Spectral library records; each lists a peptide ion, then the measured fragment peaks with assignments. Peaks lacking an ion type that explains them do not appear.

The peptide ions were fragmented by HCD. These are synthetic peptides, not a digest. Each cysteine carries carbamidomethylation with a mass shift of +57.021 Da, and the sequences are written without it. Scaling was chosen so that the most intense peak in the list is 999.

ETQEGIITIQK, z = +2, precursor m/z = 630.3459
1. 129.102=284 "y1-18"
2. 130.086=177 "y1-17"
3. 147.113=331 "y1"
4. 187.072=79 "internal-EG"
5. 187.144=197 "internal-IT-28"
6. 197.129=119 "internal-IT-18"
7. 203.103=226 "a2"
8. 212.103=243 "internal-TQ-18"
9. 213.087=448 "b2-18"
10. 215.139=341 "internal-IT"
11. 230.113=313 "internal-TQ"
12. 231.097=95 "b2"
13. 240.098=157 "internal-QE-18"
14. 242.150=247 "internal-IQ"
15. 257.161=552 "y2-18"
16. 258.109=281 "internal-QE"
17. 258.145=931 "y2-17"
18. 275.171=697 "y2"
19. 284.197=134 "internal-GII"
20. 297.119=352 "internal-QEG-18"
21. 300.156=170 "internal-EGI"
22. 315.130=257 "internal-QEG"
23. 341.145=446 "b3-18"
24. 343.198=140 "internal-TIQ"
25. 359.156=82 "b3"
26. 385.245=283 "internal-GIIT"
27. 388.255=468 "y3"
28. 470.188=180 "b4-18"
29. 472.278=89 "y4-17"
30. 489.303=999 "y4"
31. 506.296=176 "y9-18^2+"
32. 527.209=242 "b5-18"
33. 602.387=739 "y5"
34. 715.471=118 "y6"
35. 772.493=503 "y7"
36. 883.521=82 "y8-18"
37. 901.535=269 "y8"
38. 1012.572=97 "y9-17"
Probability: 0.99

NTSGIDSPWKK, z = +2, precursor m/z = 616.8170
1. 129.102=203 "y1-18"
2. 130.086=95 "y1-17"
3. 147.113=175 "y1"
4. 171.076=287 "internal-TS-18"
5. 188.103=601 "a2"
6. 189.087=36 "internal-TS"
7. 198.087=123 "b2-18"
8. 199.072=60 "b2-17"
9. 216.098=742 "b2"
10. 256.144=39 "internal-PW-28"
11. 275.207=144 "y2"
12. 284.138=136 "internal-PW"
13. 285.118=79 "b3-18"
14. 303.129=43 "b3"
15. 315.182=46 "internal-WK"
16. 342.141=144 "b4-18"
17. 343.123=41 "b4-17"
18. 360.153=76 "b4"
19. 373.172=56 "internal-SGID"
20. 412.234=236 "internal-PWK"
21. 445.243=40 "a5"
22. 461.286=56 "y3"
23. 465.758=75 "y8^2+"
24. 473.239=35 "b5"
25. 499.268=38 "internal-SPWK"
26. 500.268=97 "y9-18^2+"
27. 509.272=253 "y9^2+"
28. 550.791=53 "y10-18^2+"
29. 558.340=326 "y4"
30. 559.795=225 "y10^2+"
31. 607.812=214 "p-18^2+"
32. 608.307=259 "p-17^2+"
33. 627.359=48 "y5-18"
34. 645.372=442 "y5"
35. 742.389=76 "y6-18"
36. 760.399=482 "y6"
37. 873.484=140 "y7"
38. 930.504=633 "y8"
39. 999.526=59 "y9-18"
40. 1000.516=37 "y9-17"
41. 1017.536=999 "y9"
42. 1118.587=45 "y10"
Probability: 0.99

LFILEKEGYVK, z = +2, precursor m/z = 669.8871
1. 120.081=279 "immonium F"
2. 129.102=115 "y1-18"
3. 130.086=105 "y1-17"
4. 136.076=32 "immonium Y"
5. 147.113=187 "y1"
6. 199.180=82 "internal-IL-28"
7. 215.139=14 "internal-LE-28"
8. 227.176=76 "internal-IL"
9. 233.165=927 "a2"
10. 240.134=46 "internal-EK-18"
11. 243.134=33 "internal-LE"
12. 246.181=83 "y2"
13. 258.144=40 "internal-EK"
14. 261.160=999 "b2"
15. 350.133=41 "internal-EGY"
16. 356.218=43 "internal-ILE"
17. 374.244=234 "b3"
18. 409.244=32 "y3"
19. 417.722=14 "y7-18^2+"
20. 426.729=19 "y7^2+"
21. 449.205=33 "internal-EGYV"
22. 459.333=17 "a4"
23. 466.265=163 "y4"
24. 478.228=45 "internal-KEGY"
25. 483.268=147 "y8^2+"
26. 487.330=26 "b4"
27. 500.272=19 "internal-LEKE"
28. 503.287=37 "internal-FILE"
29. 539.811=318 "y9^2+"
30. 577.298=123 "y5-18"
31. 595.308=160 "y5"
32. 613.346=233 "y10^2+"
33. 616.369=20 "b5"
34. 723.403=231 "y6"
35. 834.436=90 "y7-18"
36. 852.446=439 "y7"
37. 873.510=16 "b7"
38. 930.534=34 "b8"
39. 947.517=36 "y8-18"
40. 965.530=702 "y8"
41. 1060.604=21 "y9-18"
42. 1065.594=14 "a9"
43. 1078.613=420 "y9"
44. 1093.585=37 "b9"
45. 1192.653=16 "b10"
46. 1225.681=53 "y10"
Probability: 0.99

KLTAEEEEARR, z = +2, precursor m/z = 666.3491
1. 101.107=78 "a1"
2. 112.086=115 "immonium R-17"
3. 175.119=999 "y1"
4. 214.192=135 "a2"
5. 224.176=206 "b2-18"
6. 242.186=235 "b2"
7. 402.257=198 "y3"
8. 495.234=114 "y8^2+"
9. 531.301=117 "y4"
10. 545.761=597 "y9^2+"
11. 602.303=305 "y10^2+"
12. 643.323=147 "y5-17"
13. 657.343=389 "p-18^2+"
14. 657.839=709 "p-17^2+"
15. 660.343=138 "y5"
16. 772.366=121 "y6-17"
17. 789.377=169 "y6"
18. 918.427=122 "y7"
19. 930.433=115 "b8"
20. 972.443=143 "y8-17"
21. 989.464=200 "y8"
22. 1001.490=84 "b9"
23. 1073.481=516 "y9-17"
24. 1157.579=247 "b10"
25. 1186.568=149 "y10-17"
26. 1203.598=95 "y10"
Probability: 0.99